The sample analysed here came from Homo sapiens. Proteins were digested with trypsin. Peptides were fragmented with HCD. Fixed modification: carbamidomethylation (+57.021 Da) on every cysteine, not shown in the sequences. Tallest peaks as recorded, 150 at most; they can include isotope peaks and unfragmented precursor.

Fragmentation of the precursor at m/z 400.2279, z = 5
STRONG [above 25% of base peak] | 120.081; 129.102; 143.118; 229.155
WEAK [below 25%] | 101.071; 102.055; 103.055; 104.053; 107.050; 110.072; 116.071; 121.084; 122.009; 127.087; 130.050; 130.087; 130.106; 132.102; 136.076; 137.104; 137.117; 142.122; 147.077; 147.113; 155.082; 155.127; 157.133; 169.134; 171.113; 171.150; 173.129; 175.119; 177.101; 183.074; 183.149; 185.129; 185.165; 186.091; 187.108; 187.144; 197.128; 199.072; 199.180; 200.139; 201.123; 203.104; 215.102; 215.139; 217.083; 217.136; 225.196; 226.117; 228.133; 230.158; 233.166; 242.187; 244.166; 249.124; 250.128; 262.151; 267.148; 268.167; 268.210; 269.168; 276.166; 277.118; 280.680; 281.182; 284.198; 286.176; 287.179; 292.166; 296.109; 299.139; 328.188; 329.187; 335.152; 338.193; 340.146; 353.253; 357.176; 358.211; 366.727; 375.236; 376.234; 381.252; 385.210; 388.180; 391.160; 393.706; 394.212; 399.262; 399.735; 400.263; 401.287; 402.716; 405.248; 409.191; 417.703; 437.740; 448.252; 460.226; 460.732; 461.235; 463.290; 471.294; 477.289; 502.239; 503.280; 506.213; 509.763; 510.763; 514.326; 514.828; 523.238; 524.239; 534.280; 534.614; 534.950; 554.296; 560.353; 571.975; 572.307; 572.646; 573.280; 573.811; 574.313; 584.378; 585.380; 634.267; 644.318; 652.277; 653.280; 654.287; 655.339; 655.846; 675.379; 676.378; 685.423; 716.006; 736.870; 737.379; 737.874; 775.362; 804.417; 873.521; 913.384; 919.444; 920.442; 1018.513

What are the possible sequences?
LAVLKYYKVDEN(+0.98)GKISR
Probability correct: 0.99

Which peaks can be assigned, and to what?
102.055: imm. E, 136.076: imm. Y, 157.133: a2+, 175.119: y1+, 185.129: b2+, 262.151: y2+, 280.680: y5++, 281.182: y5++ isotope, 284.198: b3+, 329.187: y6-H2O++, 338.193: y6++, 358.211: y3-NH3+, 375.236: y3+, 393.706: y7-H2O++, 394.212: y7-H2O++ isotope, 402.716: y7++, 460.226: y8++, 460.732: y8++ isotope, 461.235: y8++ 2nd isotope, 509.763: y9++, 534.280: y13+++, 560.353: y5+, 571.975: y14+++, 572.307: y14+++ isotope, 572.646: y14+++ 2nd isotope, 573.811: y10++, 574.313: y10++ isotope, 655.339: y11++, 655.846: y11++ isotope, 675.379: y6+, 676.378: y6+ isotope, 736.870: y12++, 737.379: y12++ isotope, 737.874: y12++ 2nd isotope, 804.417: y7+, 919.444: y8+, 920.442: y8+ isotope, 1018.513: y9+

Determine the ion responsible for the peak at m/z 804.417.
The identity of the m/z 804.417 peak is y7+: the last 7 residues (ENGKISR), charge 1+.

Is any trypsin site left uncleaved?
Count: 3. Location: after K5, K8 and K14.